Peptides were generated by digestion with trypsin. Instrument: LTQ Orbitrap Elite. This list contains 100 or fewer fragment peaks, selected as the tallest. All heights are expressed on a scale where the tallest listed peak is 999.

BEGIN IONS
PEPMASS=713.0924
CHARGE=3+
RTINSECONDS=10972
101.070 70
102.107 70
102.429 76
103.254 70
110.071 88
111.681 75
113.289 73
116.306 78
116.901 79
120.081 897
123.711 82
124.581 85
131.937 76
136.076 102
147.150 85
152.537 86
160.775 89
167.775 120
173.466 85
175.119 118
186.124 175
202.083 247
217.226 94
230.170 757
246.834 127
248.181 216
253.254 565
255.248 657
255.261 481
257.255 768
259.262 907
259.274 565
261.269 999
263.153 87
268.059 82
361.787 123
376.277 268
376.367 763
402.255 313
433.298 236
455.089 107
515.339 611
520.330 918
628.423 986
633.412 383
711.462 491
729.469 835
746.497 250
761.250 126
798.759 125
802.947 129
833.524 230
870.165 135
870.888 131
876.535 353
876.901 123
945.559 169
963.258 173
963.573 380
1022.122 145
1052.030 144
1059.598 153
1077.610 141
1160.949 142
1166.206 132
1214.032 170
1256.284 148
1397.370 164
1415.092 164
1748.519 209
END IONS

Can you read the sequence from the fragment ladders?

Neutral mass 2136.255 Da (precursor m/z 713.0924, 3+).

The y series is read from the C-terminus and starts from water plus a proton (19.018):
y1 376.277: +357.259 = K(+229.16)
y2 433.298: +57.021 = G
y3 520.330: +87.032 = S
y4 633.412: +113.082 = L/I
y5 746.497: +113.085 = L/I
y6 833.524: +87.027 = S
Gap between the last y ion and the whole peptide (MH+): 1303.74 = an unresolved gap

b ladder (N-terminus first), start = proton (1.007):
b2 402.255: +401.248 = maybe A + T, after taking off the terminal +229.16; order not shown
b3 515.339: +113.084 = L/I
b4 628.423: +113.084 = L/I
b5 729.469: +101.046 = T
b6 876.535: +147.066 = F
b7 963.573: +87.038 = S
b8 1077.610: +114.037 = N

The complement of y 833.524 lies 227.14 from b 1077.610: maybe A + R, or L/I + N, or Q + V; order not shown

Result: [401.248]LLTFSN[227.14]SLLSGK(tmt), incomplete where a mass is shown. Leu and Ile weigh the same, so both are written L.

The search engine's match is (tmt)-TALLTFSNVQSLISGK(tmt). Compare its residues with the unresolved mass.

The gap of 401.248 is (tmt)-TA, calculated 401.248.
The gap of 227.14 is VQ, calculated 227.127.
The peptide's calculated mass is 2136.256 Da.

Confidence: confident, 99%
Assigned peaks:
- 376.277: y1
- 433.298: y2
- 520.330: y3
- 633.412: y4
- 746.497: y5
- 833.524: y6
- 402.255: b2
- 515.339: b3
- 628.423: b4
- 729.469: b5
- 876.535: b6
- 963.573: b7
- 1077.610: b8
- 711.462: b5-H2O
- 945.559: b7-H2O
- 1059.598: b8-H2O
- 101.070: imm. Q
- 120.081: imm. F
- 230.170: cleaved tag